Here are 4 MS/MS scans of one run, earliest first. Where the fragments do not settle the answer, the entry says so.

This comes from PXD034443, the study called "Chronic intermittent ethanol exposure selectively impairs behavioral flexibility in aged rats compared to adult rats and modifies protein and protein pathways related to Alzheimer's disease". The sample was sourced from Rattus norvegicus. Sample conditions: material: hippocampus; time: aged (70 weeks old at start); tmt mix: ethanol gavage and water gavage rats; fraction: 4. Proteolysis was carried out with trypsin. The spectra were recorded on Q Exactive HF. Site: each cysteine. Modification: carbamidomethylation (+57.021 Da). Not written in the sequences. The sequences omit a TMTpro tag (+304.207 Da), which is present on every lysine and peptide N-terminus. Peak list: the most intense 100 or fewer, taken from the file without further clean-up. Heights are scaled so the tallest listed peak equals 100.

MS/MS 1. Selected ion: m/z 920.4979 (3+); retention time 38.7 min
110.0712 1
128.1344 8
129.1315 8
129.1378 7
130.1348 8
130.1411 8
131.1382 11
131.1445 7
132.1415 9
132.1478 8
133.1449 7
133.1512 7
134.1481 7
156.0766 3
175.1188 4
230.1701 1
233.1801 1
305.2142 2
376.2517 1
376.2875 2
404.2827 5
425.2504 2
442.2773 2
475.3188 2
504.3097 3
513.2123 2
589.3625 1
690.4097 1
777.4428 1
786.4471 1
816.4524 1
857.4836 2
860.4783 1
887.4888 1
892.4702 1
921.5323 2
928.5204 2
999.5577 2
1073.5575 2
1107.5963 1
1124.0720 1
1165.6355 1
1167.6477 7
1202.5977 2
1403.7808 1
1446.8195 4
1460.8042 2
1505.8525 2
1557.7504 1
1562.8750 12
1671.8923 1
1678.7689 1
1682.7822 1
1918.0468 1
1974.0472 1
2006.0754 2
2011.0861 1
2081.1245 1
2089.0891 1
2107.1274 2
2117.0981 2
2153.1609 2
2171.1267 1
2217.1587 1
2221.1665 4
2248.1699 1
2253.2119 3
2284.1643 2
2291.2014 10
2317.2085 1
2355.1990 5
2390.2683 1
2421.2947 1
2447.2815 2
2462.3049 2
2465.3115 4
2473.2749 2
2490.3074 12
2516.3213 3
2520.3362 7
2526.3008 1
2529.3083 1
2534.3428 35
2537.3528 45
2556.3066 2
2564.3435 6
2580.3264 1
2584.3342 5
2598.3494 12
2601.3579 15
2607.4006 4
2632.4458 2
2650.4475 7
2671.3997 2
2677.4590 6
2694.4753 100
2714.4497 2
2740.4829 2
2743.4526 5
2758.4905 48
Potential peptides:
1. VANTSTQTM(+15.99)GPR(+28.03)PAAAATAATPAVR (less likely)
Annotation:
ion	m/z
y1 +R	175.1188
y4 +PAV	442.2773
y8	786.4471
y9 +A	857.4836
y10 +A	928.5204
y11 +A	999.5577
y13 +PA	1167.6477
y16 +GPR(+28.03)	1505.8525
y22	2171.1267
b1 +V	404.2827
b2 +A	475.3188
b3 +N	589.3625
b4 +T	690.4097
b5 +S	777.4428
b8 +TQT	1107.5963
b17	1974.0472
b19^2 +TA	1073.5575
b20 +A	2217.1587
y4-NH3	425.2504
y21-CH4SO	2006.0754
y22-CH4SO	2107.1274
y23-CH4SO	2221.1665
b6-H2O	860.4783
b13-H2O	1671.8923
b18-CH4SO	2011.0861
b20-CH4SO	2153.1609
a1	376.2875
whole tag	305.2142
reporter	128.1344
reporter	129.1315
reporter	129.1378
reporter	130.1348
reporter	130.1411
reporter	131.1382
reporter	131.1445
reporter	132.1415
reporter	132.1478
reporter	133.1449
reporter	133.1512
reporter	134.1481

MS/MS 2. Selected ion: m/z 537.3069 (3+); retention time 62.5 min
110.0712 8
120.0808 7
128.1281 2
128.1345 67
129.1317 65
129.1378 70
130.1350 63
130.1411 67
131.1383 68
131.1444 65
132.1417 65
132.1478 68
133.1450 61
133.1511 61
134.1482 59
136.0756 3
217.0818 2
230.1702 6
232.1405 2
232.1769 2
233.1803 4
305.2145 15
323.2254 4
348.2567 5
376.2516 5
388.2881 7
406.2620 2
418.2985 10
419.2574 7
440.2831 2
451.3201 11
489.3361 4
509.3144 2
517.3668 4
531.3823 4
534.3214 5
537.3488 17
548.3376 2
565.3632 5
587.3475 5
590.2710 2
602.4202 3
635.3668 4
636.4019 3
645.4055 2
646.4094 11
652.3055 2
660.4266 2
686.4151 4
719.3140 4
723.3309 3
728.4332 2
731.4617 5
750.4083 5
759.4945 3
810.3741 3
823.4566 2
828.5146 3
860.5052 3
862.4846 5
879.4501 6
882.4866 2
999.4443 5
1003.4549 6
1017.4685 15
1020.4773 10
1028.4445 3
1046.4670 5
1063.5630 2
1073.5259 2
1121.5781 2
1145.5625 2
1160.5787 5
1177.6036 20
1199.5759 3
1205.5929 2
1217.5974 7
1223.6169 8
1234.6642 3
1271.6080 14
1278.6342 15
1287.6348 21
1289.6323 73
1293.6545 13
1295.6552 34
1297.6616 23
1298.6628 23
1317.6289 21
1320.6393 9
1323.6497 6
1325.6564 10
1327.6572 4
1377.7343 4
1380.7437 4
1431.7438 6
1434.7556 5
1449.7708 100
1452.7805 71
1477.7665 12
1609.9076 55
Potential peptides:
1. ALLEEYNK with a sodium ion in place of a proton (+21.982 Da) (unlocalised) (about even)
Annotation:
ion	m/z
y1 +K	451.3201
y2 +N	565.3632
y3 +Y	728.4332
y4 +E(+21.98)	879.4501
y6 +LE	1121.5781
y7 +L	1234.6642
b1 +A	376.2516
b2 +L	489.3361
b3 +L	602.4202
b4 +E	731.4617
b5 +E(+21.98)	882.4866
y2-NH3	548.3376
a1	348.2567
p	1609.9076
imm(Y)	136.0756
whole tag	305.2145
reporter	128.1281
reporter	128.1345
reporter	129.1317
reporter	129.1378
reporter	130.1350
reporter	130.1411
reporter	131.1383
reporter	131.1444
reporter	132.1417
reporter	132.1478
reporter	133.1450
reporter	133.1511
reporter	134.1482

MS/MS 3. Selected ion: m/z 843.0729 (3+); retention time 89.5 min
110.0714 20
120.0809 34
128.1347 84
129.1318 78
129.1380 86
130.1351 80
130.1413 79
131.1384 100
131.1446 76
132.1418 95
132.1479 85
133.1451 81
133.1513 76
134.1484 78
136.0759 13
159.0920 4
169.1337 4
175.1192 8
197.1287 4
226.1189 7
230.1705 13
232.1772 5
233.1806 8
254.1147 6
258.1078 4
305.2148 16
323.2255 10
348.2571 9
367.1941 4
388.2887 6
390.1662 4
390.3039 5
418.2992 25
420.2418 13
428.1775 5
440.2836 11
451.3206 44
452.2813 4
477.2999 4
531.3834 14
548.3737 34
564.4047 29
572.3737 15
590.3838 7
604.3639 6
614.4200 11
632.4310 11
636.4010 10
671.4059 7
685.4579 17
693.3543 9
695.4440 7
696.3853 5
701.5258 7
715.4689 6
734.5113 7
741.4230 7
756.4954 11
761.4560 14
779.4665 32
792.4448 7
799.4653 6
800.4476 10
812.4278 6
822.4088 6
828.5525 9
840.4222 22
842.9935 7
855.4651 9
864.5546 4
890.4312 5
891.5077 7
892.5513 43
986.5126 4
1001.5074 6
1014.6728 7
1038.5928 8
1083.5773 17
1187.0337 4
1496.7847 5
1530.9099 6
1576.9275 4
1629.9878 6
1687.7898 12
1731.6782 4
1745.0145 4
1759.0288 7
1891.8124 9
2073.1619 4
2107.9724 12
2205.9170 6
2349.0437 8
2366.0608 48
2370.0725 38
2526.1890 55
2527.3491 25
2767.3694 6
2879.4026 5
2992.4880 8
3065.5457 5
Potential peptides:
1. DWSFPYEFSYGADGGAK with a sodium ion in place of a proton (+21.982 Da) (unlocalised) (about even)
Annotation:
ion	m/z
y1 +K	451.3206
y4 +GGA	636.4010
y13	1687.7898
y16 +WSF	2107.9724
b1 +D	420.2418
b3 +WS	693.3543
b4 +F	840.4222
b13	1891.8124
b4-H2O	822.4088
a4	812.4278
imm(F)	120.0809
imm(Y)	136.0759
imm(W)	159.0920
whole tag	305.2148
reporter	128.1347
reporter	129.1318
reporter	129.1380
reporter	130.1351
reporter	130.1413
reporter	131.1384
reporter	131.1446
reporter	132.1418
reporter	132.1479
reporter	133.1451
reporter	133.1513
reporter	134.1484

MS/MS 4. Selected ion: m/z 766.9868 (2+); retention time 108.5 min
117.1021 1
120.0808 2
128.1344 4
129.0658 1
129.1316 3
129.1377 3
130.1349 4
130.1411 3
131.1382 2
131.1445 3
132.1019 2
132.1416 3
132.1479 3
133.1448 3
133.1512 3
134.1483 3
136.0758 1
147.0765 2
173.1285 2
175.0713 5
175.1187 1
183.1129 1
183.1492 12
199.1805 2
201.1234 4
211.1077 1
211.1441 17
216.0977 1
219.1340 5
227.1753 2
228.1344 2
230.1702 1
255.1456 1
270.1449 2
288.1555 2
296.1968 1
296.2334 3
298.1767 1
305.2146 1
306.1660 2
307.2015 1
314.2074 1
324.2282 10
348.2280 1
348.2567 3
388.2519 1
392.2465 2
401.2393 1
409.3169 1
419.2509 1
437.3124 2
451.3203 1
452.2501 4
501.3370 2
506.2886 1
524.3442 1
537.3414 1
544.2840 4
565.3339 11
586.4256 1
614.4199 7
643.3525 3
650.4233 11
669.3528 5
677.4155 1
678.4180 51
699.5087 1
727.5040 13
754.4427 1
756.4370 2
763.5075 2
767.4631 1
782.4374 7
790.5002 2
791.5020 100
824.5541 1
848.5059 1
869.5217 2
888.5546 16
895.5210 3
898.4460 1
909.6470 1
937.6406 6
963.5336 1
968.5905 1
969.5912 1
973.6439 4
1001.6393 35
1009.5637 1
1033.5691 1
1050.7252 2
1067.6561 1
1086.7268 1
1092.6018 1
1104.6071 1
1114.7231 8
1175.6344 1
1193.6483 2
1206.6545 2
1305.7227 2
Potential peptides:
1. M(+15.99)LILPLIISSL (almost certain)
Explained intensity: 82% | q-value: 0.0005
Annotation:
ion	m/z
y2 +SL	219.1340
y3 +S	306.1660
y4 +I	419.2509
b1 +M(+15.99)	452.2501
b2 +L	565.3339
b3 +I	678.4180
b4 +L	791.5020
b5 +P	888.5546
b6 +L	1001.6393
b7 +I	1114.7231
y2-H2O	201.1234
y3-H2O	288.1555
y4-H2O	401.2393
b2-CH4SO	501.3370
b3-CH4SO	614.4199
b4-CH4SO	727.5040
b5-CH4SO	824.5541
b6-CH4SO	937.6406
b7-CH4SO	1050.7252
a2	537.3414
a3	650.4233
a4	763.5075
a6	973.6439
a7	1086.7268
internal SS-CO	147.0765
internal SS	175.0713
internal LP-CO	183.1492
internal LI-CO	199.1805
internal LP	211.1441
internal LI	227.1753
internal IIS-H2O	296.1968
internal IIS	314.2074
internal ILP	324.2282
internal LILP	437.3124
internal PLIIS	524.3442
whole tag	305.2146
reporter	128.1344
reporter	129.1316
reporter	129.1377
reporter	130.1349
reporter	130.1411
reporter	131.1382
reporter	131.1445
reporter	132.1416
reporter	132.1479
reporter	133.1448
reporter	133.1512
reporter	134.1483